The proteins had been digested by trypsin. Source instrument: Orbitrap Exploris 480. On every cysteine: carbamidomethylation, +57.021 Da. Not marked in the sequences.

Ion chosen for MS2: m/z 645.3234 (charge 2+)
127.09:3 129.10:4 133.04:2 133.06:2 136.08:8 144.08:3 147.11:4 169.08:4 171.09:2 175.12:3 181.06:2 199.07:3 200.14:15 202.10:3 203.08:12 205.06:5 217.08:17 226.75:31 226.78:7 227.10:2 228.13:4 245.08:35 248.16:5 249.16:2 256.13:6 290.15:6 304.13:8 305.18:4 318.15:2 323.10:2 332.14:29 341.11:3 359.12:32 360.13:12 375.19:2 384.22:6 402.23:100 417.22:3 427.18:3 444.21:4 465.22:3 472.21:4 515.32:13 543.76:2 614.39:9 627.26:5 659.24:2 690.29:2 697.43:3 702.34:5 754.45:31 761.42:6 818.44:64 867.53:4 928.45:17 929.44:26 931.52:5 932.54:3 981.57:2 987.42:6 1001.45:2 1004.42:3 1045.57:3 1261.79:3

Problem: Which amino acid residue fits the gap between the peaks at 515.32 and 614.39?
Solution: Here the gap is 99.07, a match for valine (V) with its residue mass of 99.07.

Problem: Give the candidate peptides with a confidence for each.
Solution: DEDKGMVLPGTK (very strong)

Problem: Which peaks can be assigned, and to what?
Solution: 129.10 is y1-H2O, 147.11 is y1, 217.08 is a2, 245.08 is b2, 248.16 is y2, 256.13 is int PGT, 305.18 is y3, 384.22 is y4-H2O, 402.23 is y4, 515.32 is y5, 614.39 is y6, 659.24 is b6-NH3, 1045.57 is y10

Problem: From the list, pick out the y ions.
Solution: y1, y2, y3, y4, y5, y6 and y10.

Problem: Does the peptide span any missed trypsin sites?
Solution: 1 (after K4).

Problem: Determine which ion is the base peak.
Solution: The peak at m/z 402.23 comes from y4, that is, the last 4 residues (PGTK), charge 1+.

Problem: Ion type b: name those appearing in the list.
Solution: b2.